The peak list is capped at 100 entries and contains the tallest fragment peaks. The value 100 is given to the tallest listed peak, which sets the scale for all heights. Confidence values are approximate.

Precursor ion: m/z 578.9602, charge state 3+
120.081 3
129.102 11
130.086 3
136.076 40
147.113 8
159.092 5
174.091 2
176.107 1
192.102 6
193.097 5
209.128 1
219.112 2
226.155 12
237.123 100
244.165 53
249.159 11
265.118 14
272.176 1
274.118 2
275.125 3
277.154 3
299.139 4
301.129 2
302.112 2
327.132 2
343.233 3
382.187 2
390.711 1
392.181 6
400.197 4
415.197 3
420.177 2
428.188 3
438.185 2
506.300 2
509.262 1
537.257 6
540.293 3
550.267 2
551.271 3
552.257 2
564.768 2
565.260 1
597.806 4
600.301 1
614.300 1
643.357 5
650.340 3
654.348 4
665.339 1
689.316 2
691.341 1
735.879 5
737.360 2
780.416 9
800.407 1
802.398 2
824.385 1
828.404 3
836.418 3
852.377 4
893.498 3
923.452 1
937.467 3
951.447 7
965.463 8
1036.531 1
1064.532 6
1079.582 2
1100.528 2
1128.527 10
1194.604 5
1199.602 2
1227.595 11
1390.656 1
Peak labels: 129.102 -> y1-H2O, 130.086 -> y1-NH3, 136.076 -> imm(Y), 147.113 -> y1, 159.092 -> imm(W), 226.155 -> y2-H2O, 237.123 -> a2, 244.165 -> y2, 249.159 -> YL-CO internal, 265.118 -> b2, 274.118 -> DW-CO internal, 275.125 -> HH internal, 277.154 -> YL internal, 299.139 -> YY-CO internal, 301.129 -> HY internal, 302.112 -> DW internal, 327.132 -> YY internal, 343.233 -> y3, 390.711 -> y6++, 392.181 -> YLD internal, 400.197 -> HYV internal, 415.197 -> LDW internal, 438.185 -> HHY internal, 506.300 -> y4, 537.257 -> HHYV internal, 540.293 -> y8++, 551.271 -> IHHY internal, 552.257 -> DWIH internal, 597.806 -> y9++, 643.357 -> y5, 654.348 -> y10++, 735.879 -> y11++, 780.416 -> y6, 893.498 -> y7, 1079.582 -> y8, 1194.604 -> y9
Candidate: TYYLDWIHHYVPK (prob. 99%)
PTMs: none
Explained intensity: 76%
Measured neutral mass: 1733.859 Da
Order not fixed by the main ion series: T1-Y2

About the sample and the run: The sample originates from Homo sapiens. The sample: material: healthy skin; clinical group: healthy volunteer. The proteins underwent trypsin digestion. Fragmentation was carried out by HCD, with Q Exactive as the instrument.